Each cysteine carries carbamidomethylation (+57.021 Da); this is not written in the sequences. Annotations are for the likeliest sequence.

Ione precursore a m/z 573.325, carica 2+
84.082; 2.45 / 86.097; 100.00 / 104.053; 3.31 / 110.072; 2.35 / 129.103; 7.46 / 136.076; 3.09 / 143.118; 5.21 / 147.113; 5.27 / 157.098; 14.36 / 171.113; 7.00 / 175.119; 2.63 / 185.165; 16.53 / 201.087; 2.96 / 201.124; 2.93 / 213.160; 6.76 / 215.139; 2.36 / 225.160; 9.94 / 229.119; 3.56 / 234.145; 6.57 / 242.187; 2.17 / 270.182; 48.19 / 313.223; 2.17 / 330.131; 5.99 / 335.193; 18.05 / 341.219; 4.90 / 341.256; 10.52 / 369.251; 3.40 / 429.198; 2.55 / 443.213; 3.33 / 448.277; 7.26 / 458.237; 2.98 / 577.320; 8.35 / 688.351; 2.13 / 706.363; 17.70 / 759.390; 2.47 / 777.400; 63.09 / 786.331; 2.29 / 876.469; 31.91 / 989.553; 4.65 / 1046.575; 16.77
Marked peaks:
m/z 147.113: y1 +K
m/z 234.145: y2 +S
m/z 335.193: y3 +T
m/z 448.277: y4 +I
m/z 577.320: y5 +E
m/z 706.363: y6 +E
m/z 777.400: y7 +A
m/z 876.469: y8 +V
m/z 989.553: y9 +L
m/z 1046.575: y10 +G
m/z 157.098: b2 +VG
m/z 270.182: b3 +L
m/z 369.251: b4 +V
m/z 688.351: y6-18
m/z 759.390: y7-18
m/z 129.103: a2
m/z 242.187: a3
m/z 341.256: a4
m/z 143.118: int(GL-28)
m/z 171.113: int(GL)
m/z 185.165: int(LV-28)
m/z 201.087: int(AE)
m/z 213.160: int(LV)
m/z 215.139: int(IT)
m/z 330.131: int(AEE)
m/z 341.219: int(GLVA)
m/z 429.198: int(VAEE)
m/z 443.213: int(AEEI)
m/z 84.082: immonium K-17
m/z 86.097: immonium L/I
Peptide matches: {"VGLVAEEITSK": "99%"}
Modified residues: none | Monoisotopic mass: 1144.6340 Da | Explained intensity: 92% | Bonds covered: 10 of 10 | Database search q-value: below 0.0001 | Protein's organism: Photorhabdus laumondii | Neutral mass: 1144.635 Da | Residues whose order the peaks leave open: none

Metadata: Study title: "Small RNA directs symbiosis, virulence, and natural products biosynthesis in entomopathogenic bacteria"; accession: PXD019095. Organism: Photorhabdus laumondii. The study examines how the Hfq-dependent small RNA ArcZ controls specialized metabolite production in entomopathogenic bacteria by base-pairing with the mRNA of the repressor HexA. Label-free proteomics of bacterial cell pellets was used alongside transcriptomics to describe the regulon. Proteins were digested with trypsin. Spectrometer: Q Exactive.